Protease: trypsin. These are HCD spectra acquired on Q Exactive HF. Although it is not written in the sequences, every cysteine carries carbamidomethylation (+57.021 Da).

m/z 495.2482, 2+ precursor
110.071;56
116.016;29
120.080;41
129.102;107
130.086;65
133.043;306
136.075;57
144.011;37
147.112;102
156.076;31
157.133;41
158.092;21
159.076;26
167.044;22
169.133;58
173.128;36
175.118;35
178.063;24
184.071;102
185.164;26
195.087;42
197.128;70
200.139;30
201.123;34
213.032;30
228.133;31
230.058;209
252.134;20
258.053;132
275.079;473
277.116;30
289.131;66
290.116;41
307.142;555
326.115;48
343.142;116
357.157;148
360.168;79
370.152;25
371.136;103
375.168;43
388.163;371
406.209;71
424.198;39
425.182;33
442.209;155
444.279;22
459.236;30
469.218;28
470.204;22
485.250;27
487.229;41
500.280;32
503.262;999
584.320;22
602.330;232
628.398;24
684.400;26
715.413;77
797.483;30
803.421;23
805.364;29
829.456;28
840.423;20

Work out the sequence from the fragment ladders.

Precursor m/z 495.2482 at 2+ works out to 988.482 Da neutral mass.

y-ion series, C-terminus onward, starting at 19.018 (water plus a proton):
y1 147.112: +128.094 = K
y2 307.142: +160.030 = C(+57.02)
y3 406.209: +99.067 = V
y4 503.262: +97.053 = P
y5 602.330: +99.068 = V
y6 715.413: +113.083 = L/I
y7 829.456: +114.043 = N
Gap between the last y ion and the whole peptide (MH+): 160.03 = C(+57.02)

Take a proton (1.007) as the start and read the b series from the N-terminus:
b2 275.079: +274.072 = possibly C(+57.02) + N (order not shown)
b3 388.163: +113.084 = L/I
b4 487.229: +99.066 = V

Peptide: CNLVPVCK | calculated mass: 988.483 Da. The masses do not tell L from I, so that choice is not read from the ladders.

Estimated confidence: 99%
Peak assignments:
129.102: y1-H2O
130.086: y1-NH3
133.043: a1
147.112: y1
169.133: int VP-CO
197.128: int VP
200.139: int NL-CO
228.133: int NL
252.134: y4 2+
258.053: b2-NH3
275.079: b2
289.131: y2-H2O
290.116: y2-NH3
307.142: y2
357.157: int PVC
360.168: a3
370.152: b3-H2O
371.136: b3-NH3
388.163: b3
406.209: y3
459.236: a4
469.218: b4-H2O
470.204: b4-NH3
485.250: y4-H2O
487.229: b4
503.262: y4
602.330: y5
715.413: y6
829.456: y7